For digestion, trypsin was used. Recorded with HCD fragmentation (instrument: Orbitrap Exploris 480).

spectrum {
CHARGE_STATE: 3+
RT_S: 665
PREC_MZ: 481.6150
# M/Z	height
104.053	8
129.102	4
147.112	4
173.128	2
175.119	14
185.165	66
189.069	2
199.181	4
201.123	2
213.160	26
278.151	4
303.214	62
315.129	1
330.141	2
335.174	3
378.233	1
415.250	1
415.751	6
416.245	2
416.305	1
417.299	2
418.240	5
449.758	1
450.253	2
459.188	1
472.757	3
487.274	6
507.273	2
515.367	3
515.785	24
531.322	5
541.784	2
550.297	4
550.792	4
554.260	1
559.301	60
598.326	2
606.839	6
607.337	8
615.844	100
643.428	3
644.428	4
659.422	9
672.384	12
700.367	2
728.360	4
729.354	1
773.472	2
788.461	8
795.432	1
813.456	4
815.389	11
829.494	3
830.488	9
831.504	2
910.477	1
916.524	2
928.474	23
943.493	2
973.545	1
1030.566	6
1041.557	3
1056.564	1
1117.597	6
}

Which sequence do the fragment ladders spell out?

The precursor at m/z 481.6150, charge 3+, has a neutral mass of 1441.823 Da.

y fragments, read from the C-terminus, starting with one water and one proton (19.018):
y1 175.119: +156.101 = R
y2 303.214: +128.095 = K
y3 418.240: +115.026 = D
y4 531.322: +113.082 = L/I
y5 659.422: +128.100 = K
y6 788.461: +129.039 = E
y7 916.524: +128.063 = Q
y8 973.545: +57.021 = G
y9 1030.566: +57.021 = G
y10 1117.597: +87.031 = S
Spacing between the final y ion and MH+: 325.23 = a gap, left open

That gives <gap 325.23>SGGQEKLDKR; these steps do not settle the rest. L stands for leucine or isoleucine, which have the same mass.

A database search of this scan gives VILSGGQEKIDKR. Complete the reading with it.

The gap of 325.23 is VIL, calculated 325.237.
Whole peptide: calculated 1441.825 Da, measured 1441.823.

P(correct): 99%
Matched peaks: 173.128 LS-CO internal, 175.119 y1, 185.165 a2, 201.123 LS internal, 213.160 b2, 303.214 y2, 315.129 GQE internal, 330.141 SGGQ internal, 418.240 y3, 449.758 y7-H2O^2, 450.253 y7-NH3^2, 487.274 y8^2, 507.273 y9-NH3^2, 515.785 y9^2, 531.322 y4, 550.297 y10-H2O^2, 550.792 y10-NH3^2, 559.301 y10^2, 606.839 y11-H2O^2, 607.337 y11-H2O^2+i, 615.844 y11^2, 659.422 y5, 672.384 y12^2, 788.461 y6, 916.524 y7, 973.545 y8, 1030.566 y9, 1117.597 y10